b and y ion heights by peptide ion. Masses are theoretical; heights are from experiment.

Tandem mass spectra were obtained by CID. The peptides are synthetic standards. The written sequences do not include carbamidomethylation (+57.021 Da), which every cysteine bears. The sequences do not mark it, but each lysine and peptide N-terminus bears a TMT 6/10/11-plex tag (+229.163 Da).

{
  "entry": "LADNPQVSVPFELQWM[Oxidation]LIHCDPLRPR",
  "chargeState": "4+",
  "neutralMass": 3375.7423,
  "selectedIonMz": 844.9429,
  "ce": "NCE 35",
  "peaks": {"319.708": [10, "y5^2"], "377.222": [10, "y6^2"], "414.291": [10, "b2"], "426.236": [110, "y10^3"], "529.318": [50, "b3"], "638.410": [20, "y5"], "643.361": [260, "b4"], "742.043": [140, "y17^3"], "775.066": [20, "y18^3"], "804.077": [20, "y19^3"], "805.408": [10, "y12^2"], "868.473": [70, "b6"], "869.437": [40, "y13^2"], "912.137": [100, "y22^3"], "925.979": [20, "y14^2"], "950.151": [10, "y23^3"], "1035.867": [40, "b24^3"], "1064.035": [10, "y16^2"], "1112.561": [999, "y17^2"], "1153.641": [40, "b9"], "1162.096": [50, "y18^2"], "1205.612": [220, "y19^2"], "1255.146": [100, "y20^2"]}
}

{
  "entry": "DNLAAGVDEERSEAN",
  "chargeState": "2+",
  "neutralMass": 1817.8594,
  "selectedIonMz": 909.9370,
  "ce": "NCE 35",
  "peaks": {"345.197": [260, "b1"], "459.240": [150, "b2"], "572.324": [270, "b3"], "576.274": [110, "y5"], "588.760": [80, "y11^2"], "643.361": [370, "b4"], "700.354": [220, "b11^2"], "705.316": [200, "y6"], "714.398": [300, "b5"], "737.842": [10, "y14^2"], "743.870": [80, "b12^2"], "771.420": [150, "b6"], "808.392": [729, "b13^2"], "834.359": [490, "y7"], "843.910": [569, "b14^2"], "870.488": [260, "b7"], "949.386": [90, "y8"], "985.515": [999, "b8"], "1048.454": [20, "y9"], "1105.476": [170, "y10"], "1114.558": [360, "b9"], "1176.513": [160, "y11"], "1243.600": [210, "b10"], "1247.550": [140, "y12"], "1360.634": [50, "y13"], "1474.677": [190, "y14"]}
}

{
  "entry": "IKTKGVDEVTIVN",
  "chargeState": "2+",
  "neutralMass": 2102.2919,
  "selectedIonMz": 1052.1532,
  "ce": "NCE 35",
  "peaks": {"657.957": [70, "b6^2"], "700.512": [30, "b2"], "715.471": [889, "b7^2"], "779.992": [260, "b8^2"], "801.560": [20, "b3"], "829.526": [300, "b9^2"], "880.050": [410, "b10^2"], "881.030": [40, "y12^2"], "936.592": [450, "b11^2"], "986.127": [999, "b12^2"], "1158.818": [30, "b4"], "1314.908": [10, "b6"], "1429.935": [30, "b7"]}
}

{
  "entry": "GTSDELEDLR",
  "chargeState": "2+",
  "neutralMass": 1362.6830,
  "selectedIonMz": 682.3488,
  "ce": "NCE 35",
  "peaks": {"287.192": [10, "b1"], "288.203": [699, "y2"], "388.239": [10, "b2"], "403.230": [40, "y3"], "475.271": [10, "b3"], "590.298": [250, "b4"], "645.357": [70, "y5"], "719.341": [100, "b5"], "774.399": [140, "y6"], "832.425": [40, "b6"], "961.468": [90, "b7"], "976.458": [10, "y8"], "1076.495": [999, "b8"], "1077.506": [509, "y9"], "1189.579": [40, "b9"]}
}

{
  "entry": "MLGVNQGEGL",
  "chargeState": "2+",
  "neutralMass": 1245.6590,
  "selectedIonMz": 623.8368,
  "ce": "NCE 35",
  "peaks": {"189.123": [100, "y2"], "318.166": [75, "y3"], "361.211": [200, "b1"], "375.187": [250, "y4"], "474.295": [225, "b2"], "503.246": [300, "y5"], "531.316": [125, "b3"], "617.289": [125, "y6"], "630.385": [999, "b4"], "716.357": [25, "y7"], "744.428": [400, "b5"], "773.379": [150, "y8"], "872.486": [575, "b6"], "886.463": [150, "y9"], "929.508": [200, "b7"], "1058.550": [400, "b8"], "1115.572": [150, "b9"]}
}

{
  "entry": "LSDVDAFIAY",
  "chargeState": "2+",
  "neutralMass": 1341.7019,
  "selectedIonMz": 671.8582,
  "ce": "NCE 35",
  "peaks": {"253.118": [250, "y2"], "366.202": [167, "y3"], "513.271": [83, "y4"], "545.313": [83, "b3"], "644.382": [83, "b4"], "830.446": [333, "b6"], "977.514": [999, "b7"], "1090.598": [750, "b8"]}
}

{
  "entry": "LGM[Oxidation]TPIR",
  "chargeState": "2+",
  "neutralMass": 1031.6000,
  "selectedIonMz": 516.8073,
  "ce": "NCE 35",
  "peaks": {"175.119": [260, "y1"], "343.254": [170, "b1"], "345.684": [10, "y6^2"], "385.256": [200, "y3"], "400.276": [50, "b2"], "486.303": [999, "y4"], "547.311": [70, "b3"], "633.339": [20, "y5"], "648.359": [340, "b4"], "690.360": [220, "y6"], "858.496": [320, "b6"]}
}

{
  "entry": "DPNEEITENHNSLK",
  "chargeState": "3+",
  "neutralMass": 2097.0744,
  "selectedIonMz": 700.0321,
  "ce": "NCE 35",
  "peaks": {"345.197": [250, "b1"], "345.721": [50, "y4^2"], "376.276": [999, "y1"], "414.250": [110, "y5^2"], "442.250": [20, "b2"], "471.272": [380, "y6^2"], "489.360": [310, "y2"], "535.793": [10, "y7^2"], "556.293": [50, "b3"], "576.392": [430, "y3"], "586.317": [310, "y8^2"], "642.859": [150, "y9^2"], "685.335": [260, "b4"], "690.435": [589, "y4"], "704.831": [30, "b10^2"], "707.380": [20, "y10^2"], "761.852": [290, "b11^2"], "805.368": [140, "b12^2"], "814.378": [220, "b5"], "827.494": [130, "y5"], "828.923": [90, "y12^2"], "861.910": [70, "b13^2"], "877.450": [230, "y13^2"], "927.462": [200, "b6"], "941.537": [90, "y6"], "1028.510": [60, "b7"], "1070.579": [10, "y7"], "1157.552": [120, "b8"], "1171.627": [30, "y8"], "1271.595": [130, "b9"]}
}

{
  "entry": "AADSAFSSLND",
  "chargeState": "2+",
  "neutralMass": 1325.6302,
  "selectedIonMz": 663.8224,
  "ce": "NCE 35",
  "peaks": {"248.088": [347, "y2"], "301.207": [87, "b1"], "361.172": [109, "y3"], "372.244": [65, "b2"], "448.204": [109, "y4"], "487.271": [65, "b3"], "535.236": [369, "y5"], "574.303": [174, "b4"], "645.341": [999, "b5"], "682.304": [239, "y6"], "753.341": [109, "y7"], "792.409": [869, "b6"], "879.441": [478, "b7"], "955.400": [43, "y9"], "966.473": [391, "b8"], "1026.438": [43, "y10"], "1079.557": [869, "b9"]}
}

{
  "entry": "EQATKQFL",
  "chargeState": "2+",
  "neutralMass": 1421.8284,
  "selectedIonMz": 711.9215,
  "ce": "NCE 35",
  "peaks": {"359.213": [200, "b1"], "487.271": [220, "b2"], "508.811": [210, "b5^2"], "532.819": [10, "y7^2"], "558.308": [230, "b3"], "572.840": [969, "b6^2"], "646.374": [999, "b7^2"], "659.356": [110, "b4"], "764.487": [100, "y4"], "865.534": [140, "y5"], "936.572": [180, "y6"], "1016.614": [50, "b5"], "1064.630": [190, "y7"]}
}

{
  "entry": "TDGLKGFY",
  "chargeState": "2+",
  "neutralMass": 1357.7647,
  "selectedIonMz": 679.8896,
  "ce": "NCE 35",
  "peaks": {"331.218": [80, "b1"], "428.760": [30, "y5^2"], "446.245": [879, "b2"], "487.308": [260, "b5^2"], "503.266": [40, "b3"], "515.818": [200, "b6^2"], "589.353": [729, "b7^2"], "616.350": [80, "b4"], "743.429": [130, "y4"], "856.513": [30, "y5"], "913.534": [999, "y6"], "1028.561": [140, "y7"], "1030.630": [20, "b6"]}
}

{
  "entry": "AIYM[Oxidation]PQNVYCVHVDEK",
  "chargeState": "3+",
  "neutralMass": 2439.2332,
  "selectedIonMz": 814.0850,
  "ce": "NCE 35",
  "peaks": {"301.207": [77, "b1"], "376.276": [307, "y1"], "414.291": [77, "b2"], "428.740": [307, "y5^2"], "505.318": [461, "y2"], "558.289": [154, "y7^2"], "577.355": [154, "b3"], "620.345": [999, "y3"], "639.821": [307, "y8^2"], "689.355": [154, "y9^2"], "719.414": [692, "y4"], "724.390": [768, "b4"], "746.377": [154, "y10^2"], "856.473": [768, "y5"], "858.932": [231, "y12^2"], "861.421": [692, "b12^2"], "910.955": [307, "b13^2"], "949.501": [77, "b6"], "955.541": [231, "y6"], "968.468": [307, "b14^2"], "1013.982": [77, "y14^2"], "1032.990": [154, "b15^2"], "1063.544": [77, "b7"], "1070.524": [77, "y15^2"], "1115.572": [231, "y7"], "1162.613": [154, "b8"], "1278.635": [231, "y8"], "1584.775": [154, "b11"]}
}

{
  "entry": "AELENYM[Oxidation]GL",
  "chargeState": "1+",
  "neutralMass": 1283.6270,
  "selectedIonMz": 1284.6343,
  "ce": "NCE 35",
  "peaks": {"430.250": [140, "b2"], "543.334": [170, "b3"], "672.377": [460, "b4"], "786.419": [480, "b5"], "855.392": [20, "y7"], "949.483": [999, "b6"], "984.434": [20, "y8"], "1096.518": [509, "b7"], "1153.540": [380, "b8"]}
}

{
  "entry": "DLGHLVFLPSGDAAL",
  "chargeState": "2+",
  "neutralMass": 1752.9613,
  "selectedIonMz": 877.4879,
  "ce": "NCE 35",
  "peaks": {"345.197": [80, "b1"], "446.225": [10, "y5"], "458.281": [20, "b2"], "506.295": [120, "b7^2"], "515.303": [30, "b3"], "562.837": [50, "b8^2"], "630.309": [589, "y7"], "652.362": [70, "b4"], "654.879": [30, "b10^2"], "683.390": [30, "b11^2"], "740.904": [300, "b12^2"], "743.393": [210, "y8"], "765.446": [150, "b5"], "776.422": [639, "b13^2"], "811.941": [549, "b14^2"], "864.514": [220, "b6"], "890.462": [20, "y9"], "989.530": [30, "y10"], "1011.582": [330, "b7"], "1102.614": [10, "y11"], "1124.667": [999, "b8"], "1296.695": [10, "y13"], "1365.773": [10, "b11"], "1409.779": [60, "y14"]}
}